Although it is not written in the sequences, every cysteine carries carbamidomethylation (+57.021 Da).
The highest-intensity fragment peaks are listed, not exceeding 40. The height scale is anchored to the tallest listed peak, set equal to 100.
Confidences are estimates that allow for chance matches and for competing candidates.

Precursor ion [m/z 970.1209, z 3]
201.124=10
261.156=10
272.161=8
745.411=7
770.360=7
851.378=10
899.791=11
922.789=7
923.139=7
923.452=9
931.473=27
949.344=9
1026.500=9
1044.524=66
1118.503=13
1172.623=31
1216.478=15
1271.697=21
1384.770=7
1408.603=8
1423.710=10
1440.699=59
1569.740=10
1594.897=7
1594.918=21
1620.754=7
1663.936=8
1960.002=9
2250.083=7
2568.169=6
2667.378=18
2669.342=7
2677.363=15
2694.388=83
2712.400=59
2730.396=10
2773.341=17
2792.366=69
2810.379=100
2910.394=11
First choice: RTGS(+79.97)DHTNPTS(+79.97)PLLVKPSDLLEENK
Probability: 35%
Next best: RTGSDHT(+79.97)NPTS(+79.97)PLLVKPSDLLEENK - 25%; RT(+79.97)GSDHTNPTS(+79.97)PLLVKPSDLLEENK - 15%
The fragments leave the site open.
Observed mass: 2907.341 Da
Fragment annotation under the best match: 1044.524: y9, 1172.623: y10, 1271.697: y11, 1216.478: b11-98, 851.378: b8-98, 261.156: y2, 1960.002: y17, 1026.500: y9-18, 949.344: b8, 1663.936: y15-98, 770.360: b14-98^2, 745.411: y6, 1594.897: y14, 1384.770: y12

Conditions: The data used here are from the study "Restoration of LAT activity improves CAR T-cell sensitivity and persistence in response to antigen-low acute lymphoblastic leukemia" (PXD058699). The sample under study is from Homo sapiens. Enzyme: trypsin. The peptides were measured on Q Exactive HF-X. Note that fragments of known charge are reported as if singly charged.